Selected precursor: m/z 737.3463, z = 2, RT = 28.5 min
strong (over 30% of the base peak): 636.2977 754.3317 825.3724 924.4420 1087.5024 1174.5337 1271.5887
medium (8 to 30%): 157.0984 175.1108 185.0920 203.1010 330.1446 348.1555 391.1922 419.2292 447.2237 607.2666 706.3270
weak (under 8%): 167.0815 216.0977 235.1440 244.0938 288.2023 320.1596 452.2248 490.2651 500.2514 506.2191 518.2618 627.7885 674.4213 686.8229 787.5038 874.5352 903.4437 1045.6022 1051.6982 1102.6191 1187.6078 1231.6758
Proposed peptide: TTPSYVAFTDSER
Probability: 0.99
Formula: C64H96N16O24 | Monoisotopic mass: 1472.6783 Da | Observed mass: 1472.678 Da | Residues the ladder does not order: S11-R13
Explained peaks: y3 (391.1922); y4 (506.2191); y5 (607.2666); y6 (754.3317); y7 (825.3724); y8 (924.4420); y9 (1087.5024); y10 (1174.5337); y11 (1271.5887); y11++ (636.2977); y12++ (686.8229); b2 (203.1010); y11-NH3++ (627.7885); b2-H2O (185.0920); int AFT (320.1596); int PSY-H2O (330.1446); int PSY (348.1555); int VAFT (419.2292); int PSYV (447.2237); int PSYVA (518.2618)

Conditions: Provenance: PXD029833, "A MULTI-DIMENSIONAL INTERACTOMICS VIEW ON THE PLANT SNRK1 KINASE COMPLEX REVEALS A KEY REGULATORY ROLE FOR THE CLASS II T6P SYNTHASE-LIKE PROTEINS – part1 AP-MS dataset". The biological source of the sample is Arabidopsis thaliana. Digestion enzyme: trypsin.